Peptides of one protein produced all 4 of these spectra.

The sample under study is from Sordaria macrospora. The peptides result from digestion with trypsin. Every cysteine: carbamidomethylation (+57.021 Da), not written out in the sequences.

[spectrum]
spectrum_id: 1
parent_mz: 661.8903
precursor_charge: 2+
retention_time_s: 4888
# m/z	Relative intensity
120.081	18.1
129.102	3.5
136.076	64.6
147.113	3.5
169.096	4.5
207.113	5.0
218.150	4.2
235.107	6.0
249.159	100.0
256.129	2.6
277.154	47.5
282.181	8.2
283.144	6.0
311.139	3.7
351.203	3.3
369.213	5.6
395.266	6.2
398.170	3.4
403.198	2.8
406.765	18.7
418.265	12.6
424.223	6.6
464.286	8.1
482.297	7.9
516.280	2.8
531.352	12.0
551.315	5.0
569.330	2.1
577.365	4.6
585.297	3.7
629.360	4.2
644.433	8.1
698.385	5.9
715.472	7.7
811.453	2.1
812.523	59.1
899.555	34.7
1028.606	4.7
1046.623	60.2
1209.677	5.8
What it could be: {"LYFSPAILSIAK": 0.99}
What each peak is:
* 120.08 = immonium F
* 129.10 = y1-H2O
* 136.08 = immonium Y
* 147.11 = y1
* 169.10 = int(PA)
* 207.11 = int(FS-CO)
* 218.15 = y2
* 235.11 = int(FS)
* 249.16 = a2
* 256.13 = int(SPA)
* 277.15 = b2
* 282.18 = int(PAI)
* 283.14 = int(YF-CO)
* 311.14 = int(YF)
* 369.21 = int(SPAI)
* 395.27 = int(PAIL)
* 398.17 = int(YFS)
* 403.20 = int(FSPA)
* 406.77 = y8++
* 418.27 = y4
* 424.22 = b3
* 482.30 = int(PAILS)
* 531.35 = y5
* 644.43 = y6
* 715.47 = y7
* 812.52 = y8
* 899.56 = y9
* 1028.61 = y10-H2O
* 1046.62 = y10
* 1209.68 = y11

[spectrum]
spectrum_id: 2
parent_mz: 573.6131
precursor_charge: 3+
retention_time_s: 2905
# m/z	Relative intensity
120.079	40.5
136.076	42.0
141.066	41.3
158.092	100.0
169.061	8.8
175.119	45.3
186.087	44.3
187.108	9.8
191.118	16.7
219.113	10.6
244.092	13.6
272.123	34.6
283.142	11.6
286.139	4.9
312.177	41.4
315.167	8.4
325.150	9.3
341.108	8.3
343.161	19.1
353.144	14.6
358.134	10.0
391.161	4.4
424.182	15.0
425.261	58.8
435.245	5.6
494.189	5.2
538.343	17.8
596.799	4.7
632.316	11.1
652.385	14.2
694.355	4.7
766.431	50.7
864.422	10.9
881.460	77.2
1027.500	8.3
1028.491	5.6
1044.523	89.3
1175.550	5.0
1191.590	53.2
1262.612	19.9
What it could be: {"NAGDVAFYDNNILHR": 0.99}
What each peak is:
* 120.08 = immonium F
* 136.08 = immonium Y
* 158.09 = a2
* 169.06 = b2-NH3
* 175.12 = y1
* 186.09 = b2
* 191.12 = int(AF-CO)
* 219.11 = int(AF)
* 244.09 = int(AGD)
* 272.12 = int(GDV)
* 286.14 = int(DVA)
* 312.18 = y2
* 341.11 = b4-NH3
* 343.16 = int(AGDV)
* 358.13 = b4
* 425.26 = y3
* 538.34 = y4
* 652.39 = y5
* 766.43 = y6
* 881.46 = y7
* 1027.50 = y8-NH3
* 1044.52 = y8
* 1191.59 = y9

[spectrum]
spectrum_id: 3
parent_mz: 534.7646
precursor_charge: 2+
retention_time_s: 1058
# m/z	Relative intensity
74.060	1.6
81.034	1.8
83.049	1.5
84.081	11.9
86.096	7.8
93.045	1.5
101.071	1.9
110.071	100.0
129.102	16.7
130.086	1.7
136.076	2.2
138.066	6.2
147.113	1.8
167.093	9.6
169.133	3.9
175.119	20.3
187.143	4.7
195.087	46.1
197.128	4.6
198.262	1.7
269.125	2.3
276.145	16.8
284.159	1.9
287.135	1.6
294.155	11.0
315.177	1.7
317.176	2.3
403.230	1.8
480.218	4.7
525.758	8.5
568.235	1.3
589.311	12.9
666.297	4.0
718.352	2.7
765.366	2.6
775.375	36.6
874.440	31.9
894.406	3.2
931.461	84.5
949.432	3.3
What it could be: {"HGVGEWVER": 0.99}
What each peak is:
* 110.07 = immonium H
* 167.09 = a2
* 175.12 = y1
* 195.09 = b2
* 276.15 = b3-H2O
* 287.14 = y2-NH3
* 294.16 = b3
* 403.23 = y3
* 480.22 = b5
* 525.76 = parent-H2O++
* 589.31 = y4
* 666.30 = b6
* 718.35 = y5
* 765.37 = b7
* 775.38 = y6
* 874.44 = y7
* 894.41 = b8
* 931.46 = y8

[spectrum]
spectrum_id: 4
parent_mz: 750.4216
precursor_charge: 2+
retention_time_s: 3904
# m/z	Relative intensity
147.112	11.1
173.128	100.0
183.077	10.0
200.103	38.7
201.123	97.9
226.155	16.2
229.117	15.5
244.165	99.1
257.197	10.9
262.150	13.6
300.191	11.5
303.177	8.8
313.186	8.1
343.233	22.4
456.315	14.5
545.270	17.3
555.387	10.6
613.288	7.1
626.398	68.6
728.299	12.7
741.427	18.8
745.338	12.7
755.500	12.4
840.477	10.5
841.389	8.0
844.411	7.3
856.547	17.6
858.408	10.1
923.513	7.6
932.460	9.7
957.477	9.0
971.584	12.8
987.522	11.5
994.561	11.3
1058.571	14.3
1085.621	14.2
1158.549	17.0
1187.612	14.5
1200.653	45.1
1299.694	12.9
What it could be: {"SLVDNDTSLVLVPK": 0.99}
What each peak is:
* 147.11 = y1
* 173.13 = a2
* 201.12 = b2
* 226.16 = y2-H2O
* 244.17 = y2
* 300.19 = b3
* 343.23 = y3
* 456.32 = y4
* 555.39 = y5
* 728.30 = b7-NH3
* 745.34 = b7
* 755.50 = y7
* 856.55 = y8
* 971.58 = y9
* 1085.62 = y10
* 1200.65 = y11
* 1299.69 = y12

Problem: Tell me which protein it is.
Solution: Phytanoyl-CoA dioxygenase family protein (SMACR_03481, A0A8S8ZXQ5).

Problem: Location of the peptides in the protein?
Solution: LYFSPAILSIAK (80-91), SLVDNDTSLVLVPK (155-168), NAGDVAFYDNNILHR (197-211), HGVGEWVER (245-253).

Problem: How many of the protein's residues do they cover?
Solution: Out of 293 residues, 50; that is 17%.